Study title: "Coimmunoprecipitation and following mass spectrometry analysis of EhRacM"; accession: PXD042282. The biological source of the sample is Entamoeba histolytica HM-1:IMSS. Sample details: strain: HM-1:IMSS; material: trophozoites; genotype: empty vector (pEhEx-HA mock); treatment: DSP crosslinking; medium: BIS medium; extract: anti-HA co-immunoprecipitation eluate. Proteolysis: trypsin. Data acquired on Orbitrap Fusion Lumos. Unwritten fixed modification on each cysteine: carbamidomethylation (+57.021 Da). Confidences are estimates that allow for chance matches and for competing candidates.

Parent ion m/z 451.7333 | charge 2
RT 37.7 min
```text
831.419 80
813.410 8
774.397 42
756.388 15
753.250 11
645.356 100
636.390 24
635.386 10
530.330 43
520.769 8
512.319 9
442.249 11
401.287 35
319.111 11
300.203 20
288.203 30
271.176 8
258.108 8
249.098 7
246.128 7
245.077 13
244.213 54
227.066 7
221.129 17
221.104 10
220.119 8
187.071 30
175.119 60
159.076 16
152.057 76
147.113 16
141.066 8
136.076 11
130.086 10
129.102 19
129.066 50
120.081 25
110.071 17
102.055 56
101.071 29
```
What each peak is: y1 +R (175.12) | y2 +I (288.20) | y3 +L (401.29) | y4 +E (530.33) | y5 +D (645.36) | y6 +E (774.40) | y7 +G (831.42) | b2 +AG (129.07) | b3 +E (258.11) | y2-NH3 (271.18) | y4-H2O (512.32) | y6-H2O (756.39) | y7-H2O (813.41) | a2 (101.07) | int GE-CO (159.08) | int GE (187.07) | int ED-H2O (227.07) | int ED (245.08) | imm. E (102.06)
Top hit: AGEDELIR (confidence 99%)
Monoisotopic mass: 901.4505 Da; Share of listed intensity explained: 63%; Backbone bonds with an ion: 7 of 7; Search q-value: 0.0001; Protein: Ankyrin repeat protein, putative (EHI_134720, C4M021); Location: 33-40; Organism: Entamoeba histolytica; Precursor neutral mass: 901.452 Da; Residues the ladder does not order: none